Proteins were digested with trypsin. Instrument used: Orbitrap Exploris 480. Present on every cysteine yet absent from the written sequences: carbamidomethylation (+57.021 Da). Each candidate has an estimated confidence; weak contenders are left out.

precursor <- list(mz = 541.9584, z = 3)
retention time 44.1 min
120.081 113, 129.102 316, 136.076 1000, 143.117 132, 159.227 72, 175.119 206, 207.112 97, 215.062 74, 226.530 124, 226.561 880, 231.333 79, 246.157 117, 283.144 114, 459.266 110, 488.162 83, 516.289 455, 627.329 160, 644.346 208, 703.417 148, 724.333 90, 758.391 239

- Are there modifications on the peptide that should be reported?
  No.

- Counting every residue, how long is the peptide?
  Residues: 15.

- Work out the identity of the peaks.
  120.081: immonium F
136.076: immonium Y
143.117: a2+
175.119: y1+
246.157: y2+
459.266: y4+
516.289: y5+
627.329: y6-NH3+
644.346: y6+
703.417: b7+
758.391: y7+

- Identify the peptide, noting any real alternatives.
  GIKFSVAYNQGNVAR
Estimated probability: 99%